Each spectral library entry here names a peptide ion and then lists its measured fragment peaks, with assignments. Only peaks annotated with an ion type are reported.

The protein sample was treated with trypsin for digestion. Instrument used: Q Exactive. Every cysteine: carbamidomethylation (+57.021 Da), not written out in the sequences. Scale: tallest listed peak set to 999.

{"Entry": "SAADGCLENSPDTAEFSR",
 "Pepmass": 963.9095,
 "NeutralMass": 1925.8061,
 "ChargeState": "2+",
 "mz_values": [159.076,173.056,175.119,185.091,218.059,230.113,243.132,244.093,262.151,333.086,345.140,384.153,409.217,538.261,562.196,609.298,710.346,825.364,922.426,1009.455,1106.476,1123.496,1234.535,1252.550],
 "intensity_values": [110,17,68,15,17,16,15,15,23,105,21,38,189,93,29,28,592,52,999,384,152,542,62,253],
 "annotation": ["b2","internal DG","y1","internal SP","internal GC","b3","internal LE","internal EN","y2","internal DGC","b4","b5-H2O","y3","y4","b6","y5","y6","y7","y8","y9","y10-NH3","y10","y11-H2O","y11"]}
Estimated probability: 99%

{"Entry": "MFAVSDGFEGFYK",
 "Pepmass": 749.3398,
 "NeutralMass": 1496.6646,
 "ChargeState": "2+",
 "mz_values": [177.102,191.117,205.097,219.112,251.121,279.116,310.175,334.141,350.153,457.243,514.266,847.401,962.429,1049.441],
 "intensity_values": [75,38,64,46,999,524,161,67,542,66,221,117,82,99],
 "annotation": ["internal GF-CO","internal FA-CO","internal GF","internal FA","a2","b2","y2","internal GFE","b3","y3","y4","y7","y8","y9"]}
Estimated probability: 99%

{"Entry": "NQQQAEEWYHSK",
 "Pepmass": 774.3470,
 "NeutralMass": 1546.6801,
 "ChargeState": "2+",
 "mz_values": [159.092,201.086,216.134,225.098,226.082,234.144,243.109,257.124,301.130,353.193,354.139,371.165,371.204,534.268,720.345,849.386,1049.472,1160.505,1288.573],
 "intensity_values": [108,104,77,633,810,415,955,91,518,566,182,309,999,599,587,508,990,211,353],
 "annotation": ["imm. W","internal AE","y2-H2O","b2-H2O","b2-NH3","y2","b2","internal QQ","internal YH","y3-H2O","b3-NH3","b3","y3","y4","y5","y6","y8","y9-NH3","y10-NH3"]}
Estimated probability: 99%